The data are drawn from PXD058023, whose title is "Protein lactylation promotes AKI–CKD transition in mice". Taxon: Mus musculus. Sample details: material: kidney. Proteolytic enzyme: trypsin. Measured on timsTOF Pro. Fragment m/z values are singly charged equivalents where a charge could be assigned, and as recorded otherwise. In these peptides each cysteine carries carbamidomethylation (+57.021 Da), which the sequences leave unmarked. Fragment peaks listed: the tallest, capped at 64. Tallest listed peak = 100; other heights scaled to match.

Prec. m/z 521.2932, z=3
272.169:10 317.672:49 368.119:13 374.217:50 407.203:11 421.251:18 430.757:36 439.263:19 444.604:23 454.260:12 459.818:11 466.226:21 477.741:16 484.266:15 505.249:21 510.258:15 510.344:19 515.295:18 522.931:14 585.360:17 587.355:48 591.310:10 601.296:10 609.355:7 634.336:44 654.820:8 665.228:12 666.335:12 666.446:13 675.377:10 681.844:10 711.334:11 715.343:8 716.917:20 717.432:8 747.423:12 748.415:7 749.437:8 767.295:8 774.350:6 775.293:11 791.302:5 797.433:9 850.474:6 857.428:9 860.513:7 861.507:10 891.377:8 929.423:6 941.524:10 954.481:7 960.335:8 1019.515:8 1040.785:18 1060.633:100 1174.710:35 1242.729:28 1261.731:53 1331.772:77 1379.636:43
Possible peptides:
#1 ETASLK[Lactyl]LLPHQPR (favoured, 75%)
#2 something else (outside chance, 25%)
Observed mass: 1560.858 Da
Matched peaks: 1060.633 = y8 | 1331.772 = y11 | 374.217 = y6 2+ | 317.672 = y5 2+ | 587.355 = y9 2+ | 634.336 = y5 | 430.757 = y7 2+ | 1242.729 = y10-H2O | 716.917 = y12 2+ | 515.295 = precursor-H2O 3+ | 747.423 = y6 | 272.169 = y2 | 797.433 = b7-H2O | 860.513 = y7